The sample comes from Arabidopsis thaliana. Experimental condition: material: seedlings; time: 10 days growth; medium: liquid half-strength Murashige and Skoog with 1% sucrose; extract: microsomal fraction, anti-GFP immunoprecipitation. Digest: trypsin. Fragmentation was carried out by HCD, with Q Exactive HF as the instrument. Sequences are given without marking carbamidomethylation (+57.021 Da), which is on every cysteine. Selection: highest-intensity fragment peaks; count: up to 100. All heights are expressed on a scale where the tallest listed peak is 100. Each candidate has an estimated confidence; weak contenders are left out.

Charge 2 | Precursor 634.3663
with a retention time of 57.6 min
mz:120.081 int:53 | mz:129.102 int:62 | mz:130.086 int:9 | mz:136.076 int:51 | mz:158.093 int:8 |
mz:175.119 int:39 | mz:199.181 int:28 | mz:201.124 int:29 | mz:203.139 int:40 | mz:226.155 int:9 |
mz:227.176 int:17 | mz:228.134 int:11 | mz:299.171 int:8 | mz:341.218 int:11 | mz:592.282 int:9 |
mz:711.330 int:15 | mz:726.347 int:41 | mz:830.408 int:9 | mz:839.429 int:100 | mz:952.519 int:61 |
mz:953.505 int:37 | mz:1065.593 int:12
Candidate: KPAEDGQLIILA, 90%
Theoretical neutral mass: 1266.7184 Da
Mass error: -0.2 ppm
Matched intensity: 41%
Bonds covered: 5 of 11
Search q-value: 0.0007
Precursor neutral mass: 1266.718 Da
Cleavage: one end was not made by the enzyme
What each peak is:
203.139: y2
226.155: b2
299.171: internal GQL
726.347: b7
839.429: b8
952.519: b9
1065.593: b10